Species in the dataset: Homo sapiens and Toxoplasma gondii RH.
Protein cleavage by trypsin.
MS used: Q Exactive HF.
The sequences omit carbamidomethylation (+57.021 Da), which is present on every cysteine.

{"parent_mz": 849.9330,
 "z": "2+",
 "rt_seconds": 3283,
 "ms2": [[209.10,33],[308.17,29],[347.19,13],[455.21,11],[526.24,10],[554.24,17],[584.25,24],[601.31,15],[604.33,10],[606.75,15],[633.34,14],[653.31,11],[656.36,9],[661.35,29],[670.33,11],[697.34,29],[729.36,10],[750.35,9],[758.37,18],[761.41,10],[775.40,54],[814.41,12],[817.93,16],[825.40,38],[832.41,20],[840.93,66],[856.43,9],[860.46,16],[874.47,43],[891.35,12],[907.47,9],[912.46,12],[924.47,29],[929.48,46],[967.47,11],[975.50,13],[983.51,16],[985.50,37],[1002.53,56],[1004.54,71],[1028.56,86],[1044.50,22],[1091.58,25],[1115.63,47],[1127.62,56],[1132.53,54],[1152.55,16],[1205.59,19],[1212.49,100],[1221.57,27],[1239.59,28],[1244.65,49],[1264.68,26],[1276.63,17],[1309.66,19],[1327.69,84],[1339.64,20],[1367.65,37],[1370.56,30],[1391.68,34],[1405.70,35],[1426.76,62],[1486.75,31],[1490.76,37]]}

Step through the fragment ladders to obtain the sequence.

The neutral mass of the precursor (m/z 849.9330, 2+) is 1697.851 Da.

The y-ion series, read from the C-terminus, with a start of 19.018 (water plus a proton):
y? 347.19: +328.17 = a gap, left open
y? 604.33: +257.14 = a gap (could be E + K, or R + T, in either order)
y? 661.35: +57.02 = G
y? 775.40: +114.05 = N
y? 874.47: +99.07 = V
y? 1002.53: +128.06 = Q
y? 1244.65: +242.12 = a gap (could be E + L/I, or K + N, or N + Q, in either order)
y? 1391.68: +147.03 = M(+15.99)
y? 1490.76: +99.08 = V
From the last y ion up to MH+: 208.10 = a gap (could be A + H, in either order)

b series, N-terminal end first, starting from the mass of a proton (1.007):
b2 209.10: +208.09 = a gap (could be A + H, in either order)
b3 308.17: +99.07 = V
b4 455.21: +147.04 = M(+15.99)
b5 584.25: +129.04 = E
b6 697.34: +113.09 = L/I
b7 825.40: +128.06 = Q
b8 924.47: +99.07 = V
b? 1152.55: +228.08 = a gap (could be M + P, or N + N, in either order)
b? 1239.59: +87.04 = S

Joining the ladders at b 1152.55 and y 604.33: 57.01 = G
Joining the ladders at b 1239.59 and y 347.19: 113.09 = L/I

Combined: (208.09 Da)VM(+15.99)ELQVNGGSL(328.17 Da). These steps give only the mass of each gap. Read L as L or I.

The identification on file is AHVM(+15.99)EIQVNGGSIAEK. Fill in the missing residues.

AH weighs 208.096, for the gap of 208.09.
AEK weighs 328.175, for the gap of 328.17.
Calculated mass 1697.841 Da; observed 1697.851 Da.

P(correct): 0.99
Fragment matches: b2 209.10 | b3 308.17 | y3 347.19 | b4 455.21 | b5 584.25 | y6 604.33 | b6-CH4SO 633.34 | y7 661.35 | b6 697.34 | y8-NH3 758.37 | y8 775.40 | y15++ 814.41 | prec-CH4SO++ 817.93 | b7 825.40 | prec-H2O++ 840.93 | b8-CH4SO 860.46 | y9 874.47 | b8 924.47 | y10-NH3 985.50 | y10 1002.53 | b11 1152.55 | b12-H2O 1221.57 | b12 1239.59 | y12 1244.65 | y13-CH4SO 1327.69 | y13 1391.68 | b14-H2O 1405.70 | y14-CH4SO 1426.76 | y14 1490.76
Probable co-eluting peptide: NVSEELDRTPPEVSK/2 at m/z 850.43, with y6 656.36 | b9 1044.50 | b12 1367.65 | y13 1486.75